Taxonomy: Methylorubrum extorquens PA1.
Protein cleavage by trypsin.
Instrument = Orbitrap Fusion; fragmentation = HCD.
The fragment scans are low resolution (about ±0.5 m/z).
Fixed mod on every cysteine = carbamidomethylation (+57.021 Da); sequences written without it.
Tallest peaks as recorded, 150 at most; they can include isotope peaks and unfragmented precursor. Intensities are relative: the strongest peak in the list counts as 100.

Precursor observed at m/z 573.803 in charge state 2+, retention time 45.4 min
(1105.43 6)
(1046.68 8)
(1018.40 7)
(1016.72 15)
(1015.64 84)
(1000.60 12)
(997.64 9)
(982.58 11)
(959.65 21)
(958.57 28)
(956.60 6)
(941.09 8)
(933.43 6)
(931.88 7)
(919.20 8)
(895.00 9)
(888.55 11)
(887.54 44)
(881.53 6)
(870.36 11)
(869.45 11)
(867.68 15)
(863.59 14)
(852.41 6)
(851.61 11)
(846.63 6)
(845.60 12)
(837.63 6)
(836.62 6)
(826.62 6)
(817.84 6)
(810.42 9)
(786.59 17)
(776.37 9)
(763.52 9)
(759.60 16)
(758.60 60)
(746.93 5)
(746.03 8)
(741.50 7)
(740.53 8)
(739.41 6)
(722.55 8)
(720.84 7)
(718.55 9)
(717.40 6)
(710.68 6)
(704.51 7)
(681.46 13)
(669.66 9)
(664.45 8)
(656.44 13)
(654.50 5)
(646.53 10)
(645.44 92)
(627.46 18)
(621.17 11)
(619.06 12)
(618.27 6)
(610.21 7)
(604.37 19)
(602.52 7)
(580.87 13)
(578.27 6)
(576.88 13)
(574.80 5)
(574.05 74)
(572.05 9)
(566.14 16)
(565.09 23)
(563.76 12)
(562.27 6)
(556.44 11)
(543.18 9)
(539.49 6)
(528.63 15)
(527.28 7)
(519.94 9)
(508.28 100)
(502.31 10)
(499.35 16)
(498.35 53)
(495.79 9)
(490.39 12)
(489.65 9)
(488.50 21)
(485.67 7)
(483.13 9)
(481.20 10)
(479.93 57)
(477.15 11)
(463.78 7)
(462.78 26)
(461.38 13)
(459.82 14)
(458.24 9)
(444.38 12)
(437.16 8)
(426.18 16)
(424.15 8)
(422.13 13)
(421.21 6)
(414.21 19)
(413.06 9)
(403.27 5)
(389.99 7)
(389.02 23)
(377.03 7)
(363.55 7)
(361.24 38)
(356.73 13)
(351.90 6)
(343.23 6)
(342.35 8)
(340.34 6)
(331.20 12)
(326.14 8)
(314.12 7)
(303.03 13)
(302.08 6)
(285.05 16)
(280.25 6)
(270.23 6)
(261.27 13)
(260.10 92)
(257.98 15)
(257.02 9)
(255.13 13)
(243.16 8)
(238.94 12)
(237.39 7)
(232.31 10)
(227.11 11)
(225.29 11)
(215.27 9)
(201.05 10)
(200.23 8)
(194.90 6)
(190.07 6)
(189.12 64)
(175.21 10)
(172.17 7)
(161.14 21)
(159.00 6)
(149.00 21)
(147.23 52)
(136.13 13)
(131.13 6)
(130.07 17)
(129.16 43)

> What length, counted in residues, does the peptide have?
10 residues in total.

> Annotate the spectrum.
y1 +K (147.23); y3 +TL (361.24); y4 +H (498.35); y5 +F (645.44); y6 +I (758.60); y7 +E (887.54); y8 +A (958.57); y8(2+) (479.93); y9 +G (1015.64); y9(2+) (508.28); b2 +MG (189.12); b4 +AE (389.02); b5 +I (502.31); b9 (1000.60); y1-18 (129.16); y6-18 (740.53); b9-18 (982.58); a2 (161.14); b3 or y2 (260.10); y7(2+) or b8(2+) (444.38); b8-18 or y7-18 (869.45); prec-18(2+) (565.09); b4 isotope (389.99); y4 isotope (499.35); y5 isotope (646.53); y6 isotope (759.60); y7 isotope (888.55); y8 isotope (959.65); y9 isotope (1016.72)

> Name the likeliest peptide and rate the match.
MGAEIFHTLK
Conf.: 99%
Lower-ranked matches: none

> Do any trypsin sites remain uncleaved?
None were missed.